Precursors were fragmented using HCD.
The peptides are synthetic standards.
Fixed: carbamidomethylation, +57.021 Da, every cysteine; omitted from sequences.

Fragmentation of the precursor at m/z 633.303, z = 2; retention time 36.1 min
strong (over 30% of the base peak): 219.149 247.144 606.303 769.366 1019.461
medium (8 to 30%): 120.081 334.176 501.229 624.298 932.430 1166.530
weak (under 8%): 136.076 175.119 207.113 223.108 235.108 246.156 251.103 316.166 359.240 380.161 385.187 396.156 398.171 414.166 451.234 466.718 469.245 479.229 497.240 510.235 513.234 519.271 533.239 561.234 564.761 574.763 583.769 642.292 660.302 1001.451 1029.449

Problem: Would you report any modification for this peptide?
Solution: Nope.

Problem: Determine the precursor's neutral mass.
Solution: Evaluating 2 × (m/z − 1.00728) gives 1264.591 Da.

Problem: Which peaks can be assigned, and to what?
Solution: 120.081 imm(F), 136.076 imm(Y), 175.119 y1, 207.113 int. FS-CO, 219.149 a2, 223.108 int. SY-CO, 235.108 int. FS, 246.156 y2, 247.144 b2, 251.103 int. SY, 316.166 b3-H2O, 334.176 b3, 359.240 y3, 380.161 int. FSY-H2O, 385.187 y6^2, 396.156 int. SYY-H2O, 398.171 int. FSY, 414.166 int. SYY, 466.718 y7^2, 469.245 a4, 479.229 b4-H2O, 497.240 b4, 501.229 y8-H2O^2, 510.235 y8^2, 519.271 y4, 561.234 int. FSYY, 574.763 y9-H2O^2, 583.769 y9^2, 606.303 y5, 624.298 prec-H2O^2, 642.292 b5-H2O, 660.302 b5, 769.366 y6, 932.430 y7, 1001.451 y8-H2O, 1019.461 y8, 1166.530 y9

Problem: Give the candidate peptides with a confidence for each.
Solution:
#1 VFSYYSCLAR [0.99]

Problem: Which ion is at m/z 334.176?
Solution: The ion observed at m/z 334.176 is b3. It represents the first 3 residues (VFS), charge 1+.

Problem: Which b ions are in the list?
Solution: b2, b3, b4 and b5.